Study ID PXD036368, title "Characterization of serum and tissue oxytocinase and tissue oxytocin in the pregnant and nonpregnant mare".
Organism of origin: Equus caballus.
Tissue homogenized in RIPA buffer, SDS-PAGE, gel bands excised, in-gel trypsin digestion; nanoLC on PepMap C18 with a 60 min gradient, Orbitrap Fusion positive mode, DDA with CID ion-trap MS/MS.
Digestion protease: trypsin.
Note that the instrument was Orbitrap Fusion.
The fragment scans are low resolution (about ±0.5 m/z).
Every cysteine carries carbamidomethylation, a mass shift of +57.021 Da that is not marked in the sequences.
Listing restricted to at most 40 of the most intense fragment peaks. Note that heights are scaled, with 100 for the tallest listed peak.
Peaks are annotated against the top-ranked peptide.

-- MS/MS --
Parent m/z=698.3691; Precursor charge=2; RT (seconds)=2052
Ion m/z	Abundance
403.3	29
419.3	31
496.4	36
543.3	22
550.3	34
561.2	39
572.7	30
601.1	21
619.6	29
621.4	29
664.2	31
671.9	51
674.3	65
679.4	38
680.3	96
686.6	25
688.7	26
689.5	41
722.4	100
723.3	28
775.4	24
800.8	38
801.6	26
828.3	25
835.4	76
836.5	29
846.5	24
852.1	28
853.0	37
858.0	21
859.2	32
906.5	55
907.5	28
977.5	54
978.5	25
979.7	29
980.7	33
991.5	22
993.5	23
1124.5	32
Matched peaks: 403.3 y4 | 550.3 y5 +F | 621.4 y6 +A | 722.4 y7 +T | 835.4 y8 +I | 906.5 y9 +A | 977.5 y10 +A | 1124.5 y11 +M[Oxidation] | 619.6 y12^2 +I | 419.3 b4 | 561.2 b6 +AA | 674.3 b7 +I | 775.4 b8 +T | 846.5 b9 +A | 993.5 b10 +F | 543.3 b6-H2O | 689.5 p-H2O^2 | 723.3 y7 13C | 836.5 y8 13C | 907.5 y9 13C | 978.5 y10 13C
Best match: TGIM[Oxidation]AAITAFAANK (prob. 99%)
Modifications: oxidation on M4; Molecular formula: C61H102N16O19S; Theoretical neutral mass: 1394.7228 Da; Bond coverage: 9 of 13; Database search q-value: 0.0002; Measured neutral mass: 1394.724 Da